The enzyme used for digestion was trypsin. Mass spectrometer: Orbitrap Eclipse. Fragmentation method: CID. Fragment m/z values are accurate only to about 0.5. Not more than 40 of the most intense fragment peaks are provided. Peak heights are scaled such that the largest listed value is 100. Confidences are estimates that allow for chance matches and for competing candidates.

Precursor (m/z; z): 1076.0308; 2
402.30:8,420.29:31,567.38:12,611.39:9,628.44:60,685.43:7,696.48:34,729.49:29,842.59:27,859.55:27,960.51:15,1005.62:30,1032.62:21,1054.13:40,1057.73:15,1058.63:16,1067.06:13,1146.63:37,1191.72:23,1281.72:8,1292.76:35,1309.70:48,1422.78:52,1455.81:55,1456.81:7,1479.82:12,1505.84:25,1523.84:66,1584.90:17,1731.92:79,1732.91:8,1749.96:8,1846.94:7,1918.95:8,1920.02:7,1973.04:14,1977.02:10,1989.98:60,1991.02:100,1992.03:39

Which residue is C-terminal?
Arginine, symbol R.

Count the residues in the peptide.
The peptide has 15 residues.

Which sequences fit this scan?
(tmtpro)-DFEYTDAYLTPEQVR
Confidence: near certain, 99%

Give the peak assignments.
402.30 is y3 | 420.29 is b1 | 567.38 is b2 | 611.39 is y5-17 | 628.44 is y5 | 696.48 is b3 | 729.49 is y6 | 842.59 is y7 | 859.55 is b4 | 960.51 is b5 | 1005.62 is y8 | 1057.73 is b6-18 | 1058.63 is y9-18 | 1067.06 is parent-18^2 | 1146.63 is b7 | 1191.72 is y10 | 1281.72 is a8 | 1292.76 is y11 | 1309.70 is b8 | 1422.78 is b9 | 1455.81 is y12 | 1456.81 is y12 iso1 | 1505.84 is b10-18 | 1523.84 is b10 | 1584.90 is y13 | 1731.92 is y14 | 1732.91 is y14 iso1 | 1749.96 is b12 | 1977.02 is b14

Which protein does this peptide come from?
NADH-quinone oxidoreductase subunit E (DEJ46_37105, A0A5P2B6S2), residues 430 to 444.

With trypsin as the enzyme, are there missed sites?
No missed cleavages.

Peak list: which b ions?
b1, b2, b3, b4, b5, b7, b8, b9, b10, b12 and b14.

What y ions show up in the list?
y3, y5, y6, y7, y8, y10, y11, y12, y13 and y14.